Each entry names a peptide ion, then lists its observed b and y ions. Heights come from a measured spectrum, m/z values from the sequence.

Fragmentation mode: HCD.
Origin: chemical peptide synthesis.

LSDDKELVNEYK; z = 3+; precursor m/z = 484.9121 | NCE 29
147.113 37 y1 | 201.123 22 b2 |
310.176 19 y2 | 511.779 10 y8(2+) |
553.262 26 y4 | 569.293 23 y9(2+) |
626.806 36 y10(2+) | 652.330 15 y5 |
670.322 100 y11(2+) | 688.315 12 b6 |
765.414 13 y6 | 801.399 8 b7 |
894.457 11 y7

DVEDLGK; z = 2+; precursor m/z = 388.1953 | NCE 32
147.113 36 y1 | 204.134 100 y2 |
215.103 25 b2 | 317.218 77 y3 |
330.682 2 y6(2+) | 344.145 1 b3 |
432.245 34 y4 | 561.288 100 y5 |
660.356 2 y6

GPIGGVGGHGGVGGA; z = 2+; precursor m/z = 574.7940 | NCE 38
147.076 6 y2 | 155.081 100 b2 |
204.098 6 y3 | 268.166 9 b3 |
325.187 8 b4 | 395.204 4 b10(2+) |
417.209 2 y6 | 554.268 11 y7 |
611.290 4 y8 | 668.311 19 y9 |
732.379 3 b9 | 767.379 7 y10 |
824.401 10 y11 | 846.422 6 b11 |
881.422 41 y12 | 994.506 8 y13

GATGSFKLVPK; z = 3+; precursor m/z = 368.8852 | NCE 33
129.066 19 b2 | 147.113 24 y1 |
230.114 1 b3 | 244.166 100 y2 |
292.710 1 y5(2+) | 343.234 9 y3 |
366.244 3 y6(2+) | 409.760 6 y7(2+) |
438.271 10 y8(2+) | 456.318 6 y4 |
488.795 5 y9(2+) | 584.413 5 y5 |
762.414 1 b8 | 818.513 2 y7 |
875.535 2 y8

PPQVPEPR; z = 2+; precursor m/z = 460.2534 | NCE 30
175.119 35 y1 | 195.113 7 b2 |
249.637 8 y4(2+) | 272.172 100 y2 |
323.171 18 b3 | 411.727 93 y7(2+) |
422.240 17 b4 | 498.267 56 y4 |
597.336 27 y5 | 648.335 43 b6 |
725.394 19 y6 | 822.447 50 y7

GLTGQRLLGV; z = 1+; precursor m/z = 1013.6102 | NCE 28
557.377 11 y5 | 613.342 100 b6 |
726.426 40 b7 | 742.457 19 y7 |
839.510 41 b8 | 843.505 15 y8 |
896.531 31 b9

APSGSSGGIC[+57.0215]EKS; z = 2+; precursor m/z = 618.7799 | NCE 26
106.050 1 y1 | 169.097 17 b2 |
234.145 11 y2 | 256.129 9 b3 |
313.151 5 b4 | 363.187 4 y3 |
400.183 6 b5 | 462.708 1 y9(2+) |
487.215 3 b6 | 523.218 12 y4 |
534.735 8 y11(2+) | 544.236 2 b7 |
566.259 5 b12(2+) | 583.261 100 y12(2+) |
601.258 5 b8 | 636.302 2 y5 |
693.324 4 y6 | 714.342 10 b9 |
750.345 11 y7 | 837.377 12 y8 |
874.372 7 b10 | 924.409 7 y9 |
981.431 14 y10 | 1003.415 17 b11 |
1068.463 31 y11 | 1165.515 1 y12

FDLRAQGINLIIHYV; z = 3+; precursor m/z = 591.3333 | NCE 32
118.086 2 y1 | 263.103 16 b2 |
266.648 2 b4(2+) | 281.150 11 y2 |
322.692 3 y5(2+) | 366.195 4 b6(2+) |
379.234 2 y6(2+) | 394.706 9 b7(2+) |
418.208 80 y3 | 451.248 3 b8(2+) |
508.270 10 b9(2+) | 531.293 50 y4 |
532.288 17 b4 | 564.812 12 b10(2+) |
603.325 4 b5 | 644.377 42 y5 |
731.383 18 b6 | 755.449 17 y13(2+) |
757.461 16 y6 | 788.405 100 b7 |
812.962 9 y14(2+) | 871.504 32 y7 |
901.489 35 b8 | 1015.532 33 b9 |
1128.616 9 b10

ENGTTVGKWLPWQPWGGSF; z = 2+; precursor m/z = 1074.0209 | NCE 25
553.241 3 y5 | 602.278 3 b6 |
650.293 100 y6 | 778.352 7 y7 |
787.394 3 b8 | 973.474 6 b9 |
1061.484 46 y9 | 1086.558 43 b10 |
1369.690 7 b12 | 1497.749 25 b13 |
1545.764 3 y13

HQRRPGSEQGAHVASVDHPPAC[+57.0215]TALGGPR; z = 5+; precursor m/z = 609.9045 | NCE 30
175.119 4 y1 | 250.153 2 y5(2+) |
289.667 3 b4(2+) | 329.193 2 y3 |
386.215 15 y4 | 447.889 49 b12(3+) |
474.742 2 b8(2+) | 480.912 16 b13(3+) |
499.299 10 y5 | 504.591 12 b14(3+) |
533.601 5 b15(3+) | 548.782 100 y11(2+) |
567.282 3 b10(2+) | 570.336 7 y6 |
602.800 49 b11(2+) | 604.966 38 b17(3+) |
614.641 5 y18(3+) | 617.311 5 y12(2+) |
650.653 25 b18(3+) | 657.327 4 y20(3+) |
671.330 43 b12(2+) | 720.864 3 b13(2+) |
724.359 4 y14(2+) | 767.875 14 y15(2+) |
792.377 3 b22(3+) | 803.394 39 y16(2+) |
823.396 3 y25(3+) | 831.414 6 y8 |
849.433 4 b16(2+) | 849.739 3 b24(3+) |
852.928 12 y17(2+) | 906.946 27 b17(2+) |
975.476 3 b18(2+) | 999.504 11 y10 |
1096.557 7 y11

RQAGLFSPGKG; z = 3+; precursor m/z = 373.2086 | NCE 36
178.606 2 b3(2+) | 179.608 16 y4(2+) |
204.134 30 y2 | 207.116 12 b4(2+) |
223.124 2 y5(2+) | 261.156 33 y3 |
285.167 20 b2 | 356.204 19 b3 |
358.208 61 y4 | 413.226 100 b4 |
445.241 18 y5 | 526.310 61 b5 |
592.309 2 y6 | 673.378 9 b6

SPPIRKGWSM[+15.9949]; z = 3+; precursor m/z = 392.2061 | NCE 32
166.053 62 y1 | 185.092 30 b2 |
253.085 30 y2 | 282.145 1 b3 |
447.237 3 y7(2+) | 461.767 7 b8(2+) |
495.763 100 y8(2+) | 544.289 16 y9(2+) |
624.281 4 y5 | 893.466 10 y7 |
990.519 6 y8

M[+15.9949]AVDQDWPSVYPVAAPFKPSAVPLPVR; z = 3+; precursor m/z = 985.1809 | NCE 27
175.119 4 y1 | 219.080 27 b2 |
318.148 38 b3 | 371.240 1 y3 |
433.175 12 b4 | 532.335 2 y10(2+) |
561.234 5 b5 | 581.377 5 y5 |
654.395 9 y12(2+) | 676.261 16 b6 |
689.914 3 y13(2+) | 725.432 1 y14(2+) |
823.493 22 y16(2+) | 862.340 13 b7 |
905.025 12 y17(2+) | 935.567 15 y9 |
954.559 4 y18(2+) | 959.393 2 b8 |
998.075 6 y19(2+) | 1046.601 100 y20(2+) |
1139.641 23 y21(2+) | 1145.493 2 b10 |
1197.154 10 y22(2+) | 1261.184 5 y23(2+) |
1307.783 16 y12 | 1318.697 14 y24(2+) |
1340.678 1 b25(2+) | 1368.231 2 y25(2+) |
1378.821 3 y13 | 1449.858 2 y14 |
1645.979 9 y16 | 1809.042 3 y17

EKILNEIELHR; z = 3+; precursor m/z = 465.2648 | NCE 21
156.593 3 y2(2+) | 175.119 11 y1 |
213.135 12 y3(2+) | 258.145 5 b2 |
277.656 15 y4(2+) | 299.682 1 b5(2+) |
312.178 23 y2 | 334.198 28 y5(2+) |
364.203 9 b6(2+) | 371.229 8 b3 |
398.719 8 y6(2+) | 420.745 4 b7(2+) |
425.262 40 y3 | 455.741 23 y7(2+) |
484.313 2 b4 | 485.266 3 b8(2+) |
512.283 36 y8(2+) | 541.808 1 b9(2+) |
554.305 100 y4 | 568.825 64 y9(2+) |
598.356 2 b5 | 610.338 3 b10(2+) |
632.872 2 y10(2+) | 667.389 12 y5 |
727.398 22 b6 | 796.431 2 y6 |
840.483 3 b7 | 910.474 3 y7 |
969.525 3 b8 | 1082.609 1 b9